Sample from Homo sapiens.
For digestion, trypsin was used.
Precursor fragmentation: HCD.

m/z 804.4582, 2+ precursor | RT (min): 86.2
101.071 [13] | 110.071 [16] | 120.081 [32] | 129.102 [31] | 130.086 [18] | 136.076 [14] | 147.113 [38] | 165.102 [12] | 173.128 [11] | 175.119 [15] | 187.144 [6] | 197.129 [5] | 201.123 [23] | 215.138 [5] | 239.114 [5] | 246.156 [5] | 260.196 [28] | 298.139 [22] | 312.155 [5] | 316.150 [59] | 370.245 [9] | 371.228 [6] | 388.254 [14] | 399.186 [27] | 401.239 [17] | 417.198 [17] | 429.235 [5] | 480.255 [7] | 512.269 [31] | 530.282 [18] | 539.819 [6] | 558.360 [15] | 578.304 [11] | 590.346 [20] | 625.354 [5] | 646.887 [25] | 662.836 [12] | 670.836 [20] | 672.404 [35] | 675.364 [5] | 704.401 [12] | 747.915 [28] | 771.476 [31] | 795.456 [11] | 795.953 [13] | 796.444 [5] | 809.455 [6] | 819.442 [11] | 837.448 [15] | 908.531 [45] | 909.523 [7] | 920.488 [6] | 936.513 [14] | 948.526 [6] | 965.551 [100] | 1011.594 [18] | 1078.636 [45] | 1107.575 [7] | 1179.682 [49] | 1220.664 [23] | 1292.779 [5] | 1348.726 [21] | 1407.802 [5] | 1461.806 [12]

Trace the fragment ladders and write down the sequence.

The 2+ precursor ion, m/z 804.4582, has neutral mass 1606.902 Da.

y ions, from the C-terminus, starting at water plus a proton (19.018):
y1 147.113: +128.095 = K
y2 260.196: +113.083 = L/I
y3 388.254: +128.058 = Q
y5 558.360: +170.106 = possibly A + V, or G + L/I
y6 672.404: +114.044 = N
y7 771.476: +99.072 = V
y8 908.531: +137.055 = H
y9 965.551: +57.020 = G
y10 1078.636: +113.085 = L/I
y11 1179.682: +101.046 = T
y12 1292.779: +113.097 = L/I
y13 1407.802: +115.023 = D
Mass difference, last y ion to MH+: 200.11 = possibly L/I + S, or T + V

Reading from the N-terminal end, the b series starts at a proton (1.007):
b2 201.123: +200.116 = possibly L/I + S, or T + V
b3 316.150: +115.027 = D
b4 429.235: +113.085 = L/I
b5 530.282: +101.047 = T
b? 837.448: +307.166 = an unresolved gap
b? 936.513: +99.065 = V
b? 1107.575: +171.062 = possibly G + N
b? 1220.664: +113.089 = L/I
b? 1348.726: +128.062 = Q
b? 1461.806: +113.080 = L/I
(MH+ - H2O) less the final b ion: 128.09 = K

Joining the ladders at b 1107.575 and y 558.360: 57.02 = G

Sequence with mass gaps: [gap 200.116]DLTLGHVNGLQLK. Any L could be I.

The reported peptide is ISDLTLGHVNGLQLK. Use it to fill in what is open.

IS accounts for the 200.116 gap (calc. 200.116).
Whole peptide: calculated 1606.904 Da, measured 1606.902.

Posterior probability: 0.99
Assignments: y1 at 147.113; y2 at 260.196; y3 at 388.254; y5 at 558.360; y6 at 672.404; y7 at 771.476; y8 at 908.531; y9 at 965.551; y10 at 1078.636; y10²⁺ at 539.819; y11 at 1179.682; y11²⁺ at 590.346; y12 at 1292.779; y12²⁺ at 646.887; y13 at 1407.802; y13²⁺ at 704.401; y14²⁺ at 747.915; b2 at 201.123; b3 at 316.150; b4 at 429.235; b5 at 530.282; b8 at 837.448; b9 at 936.513; b11 at 1107.575; b12 at 1220.664; b13 at 1348.726; b14 at 1461.806; y1-H2O at 129.102; y1-NH3 at 130.086; y3-H2O at 370.245; y3-NH3 at 371.228; y9-NH3 at 948.526; b3-H2O at 298.139; b5-H2O at 512.269; b6-H2O at 625.354; b8-H2O at 819.442; a2 at 173.128; a4 at 401.239; a8 at 809.455; p-H2O²⁺ at 795.456; p-NH3²⁺ at 795.953; LT-CO internal at 187.144; LT-H2O internal at 197.129; LT internal at 215.138; SDLT internal at 417.198; imm. Q at 101.071; imm. H at 110.071